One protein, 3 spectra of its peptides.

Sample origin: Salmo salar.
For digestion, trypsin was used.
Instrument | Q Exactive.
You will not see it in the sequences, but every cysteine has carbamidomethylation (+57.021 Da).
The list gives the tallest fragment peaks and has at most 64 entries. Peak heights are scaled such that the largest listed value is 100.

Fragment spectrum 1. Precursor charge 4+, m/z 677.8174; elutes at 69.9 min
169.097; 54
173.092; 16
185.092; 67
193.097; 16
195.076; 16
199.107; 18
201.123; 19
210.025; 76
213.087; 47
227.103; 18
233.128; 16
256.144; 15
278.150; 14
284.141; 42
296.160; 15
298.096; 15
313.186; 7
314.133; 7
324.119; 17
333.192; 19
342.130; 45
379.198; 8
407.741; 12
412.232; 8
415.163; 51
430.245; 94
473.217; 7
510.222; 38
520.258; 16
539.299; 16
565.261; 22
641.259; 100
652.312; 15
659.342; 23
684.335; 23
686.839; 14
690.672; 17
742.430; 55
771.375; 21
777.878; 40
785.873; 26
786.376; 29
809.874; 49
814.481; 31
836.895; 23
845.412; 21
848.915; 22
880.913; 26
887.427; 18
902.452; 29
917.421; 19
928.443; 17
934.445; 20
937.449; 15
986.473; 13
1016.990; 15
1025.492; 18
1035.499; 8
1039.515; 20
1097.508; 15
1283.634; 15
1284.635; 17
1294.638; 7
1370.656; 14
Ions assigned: 641.259 b6, 430.245 y3, 185.092 a2, 742.430 y6, 169.097 int(PA), 213.087 b2, 342.130 b3, 284.141 int(PW), 510.222 b5, 786.376 y13^2 iso1, 902.452 y7, 785.873 y13^2, 1039.515 y8, 333.192 y2, 199.107 int(PT), 1025.492 y18-H2O^2, 227.103 int(PE), 1284.635 y10 iso1, 928.443 y16-H2O^2, 324.119 b3-H2O, 173.092 int(TA), 195.076 b2-H2O, 520.258 y8^2, 937.449 y16^2, 298.096 int(HC), 256.144 int(PW-CO), 1283.634 y10, 296.160 int(PPT), 1370.656 y11, 278.150 int(PPT-H2O), 412.232 y3-H2O, 473.217 int(CPSK), 314.133 a3, 313.186 int(PSK)
Best match: DPEPAMPPTTTAESPFHCPSKPWK (0.99)

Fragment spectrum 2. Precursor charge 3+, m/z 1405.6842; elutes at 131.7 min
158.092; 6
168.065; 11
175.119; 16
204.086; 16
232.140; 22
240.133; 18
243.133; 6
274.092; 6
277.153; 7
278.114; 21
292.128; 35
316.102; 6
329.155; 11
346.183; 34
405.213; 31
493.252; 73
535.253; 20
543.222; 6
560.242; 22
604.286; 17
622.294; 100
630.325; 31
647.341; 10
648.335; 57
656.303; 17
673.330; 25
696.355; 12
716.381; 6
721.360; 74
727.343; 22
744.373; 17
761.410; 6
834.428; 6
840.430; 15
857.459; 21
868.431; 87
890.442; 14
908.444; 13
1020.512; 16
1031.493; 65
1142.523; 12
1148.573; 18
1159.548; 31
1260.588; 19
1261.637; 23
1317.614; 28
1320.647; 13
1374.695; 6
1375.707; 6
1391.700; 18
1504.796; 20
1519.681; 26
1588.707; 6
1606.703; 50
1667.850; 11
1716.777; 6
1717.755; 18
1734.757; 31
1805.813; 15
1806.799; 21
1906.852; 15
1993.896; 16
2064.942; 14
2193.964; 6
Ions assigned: 622.294 y5, 868.431 y7, 721.360 y6, 493.252 y4, 1031.493 y8, 648.335 b5, 1606.703 y14, 292.128 int(YQ), 346.183 y3, 1734.757 y15, 630.325 b5-H2O, 405.213 int(LYQ), 1159.548 y9, 1317.614 y11, 1519.681 y13, 673.330 int(PYGNQL), 560.242 int(PYGNQ), 232.140 y2, 278.114 b2, 1504.796 b13, 535.253 b4, 1260.588 y10, 1391.700 b12, 1717.755 y15-NH3, 604.286 b10^2, 744.373 b13-NH3^2, 1993.896 y18, 175.119 y1, 1805.813 y16, 1906.852 y17, 2064.942 y19, 890.442 b7-H2O, 1320.647 b11, 908.444 b7, 696.355 b12^2, 1142.523 y9-NH3, 329.155 y3-NH3, 1667.850 b14, 277.153 int(LY), 158.092 y1-NH3, 243.133 int(LE), 1375.707 b12-NH3 iso1, 834.428 b14^2, 1588.707 y14-H2O, 1374.695 b12-NH3, 1716.777 y15-H2O, 2193.964 y20
Best match: YNEKLPYGNQLALYQILEASTAQSDSGTQYFVEFNGR (0.99)

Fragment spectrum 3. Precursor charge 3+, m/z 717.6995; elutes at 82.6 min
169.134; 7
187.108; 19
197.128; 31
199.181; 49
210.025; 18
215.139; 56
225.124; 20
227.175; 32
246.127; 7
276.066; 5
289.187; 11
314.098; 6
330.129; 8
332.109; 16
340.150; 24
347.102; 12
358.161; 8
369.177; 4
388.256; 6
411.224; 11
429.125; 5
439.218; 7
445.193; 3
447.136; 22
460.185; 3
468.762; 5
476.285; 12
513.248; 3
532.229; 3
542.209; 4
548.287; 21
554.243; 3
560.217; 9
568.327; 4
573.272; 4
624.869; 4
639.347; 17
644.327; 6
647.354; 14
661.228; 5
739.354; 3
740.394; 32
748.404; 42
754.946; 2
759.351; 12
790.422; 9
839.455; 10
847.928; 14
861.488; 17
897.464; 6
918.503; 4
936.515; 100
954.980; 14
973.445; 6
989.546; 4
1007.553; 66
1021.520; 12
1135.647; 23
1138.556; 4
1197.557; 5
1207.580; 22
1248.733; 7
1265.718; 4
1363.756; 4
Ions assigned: 936.515 y8, 1007.553 y9, 215.139 a2, 740.394 y6, 197.128 int(PV), 340.150 b3-H2O, 1135.647 y10, 447.136 int(DSED), 225.124 b2-H2O, 639.347 y5, 332.109 int(DSE), 847.928 y15^2, 954.980 y17^2, 476.285 y4, 839.455 y7, 790.422 y14^2, 358.161 b3, 330.129 int(DVD), 439.218 b4-H2O, 169.134 int(PV-CO), 1248.733 y11, 314.098 int(DSE-H2O), 897.464 y16^2, 468.762 y8^2, 1197.557 b11-H2O, 989.546 y9-H2O, 1363.756 y12, 918.503 y8-H2O, 568.327 y10^2, 624.869 y11^2, 445.193 int(SEDL), 554.243 b5-H2O
Best match: EIDVDSEDLKAPVTYSITR (0.99)

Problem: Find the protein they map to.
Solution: Kininogen-1 (LOC106613935, A0A1S3T6N2).

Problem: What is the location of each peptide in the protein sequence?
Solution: YNEKLPYGNQLALYQILEASTAQSDSGTQYFVEFNGR (50-86), EIDVDSEDLKAPVTYSITR (153-171), DPEPAMPPTTTAESPFHCPSKPWK (313-336).

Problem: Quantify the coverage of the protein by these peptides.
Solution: Coverage: 80 of 371 residues, 22%.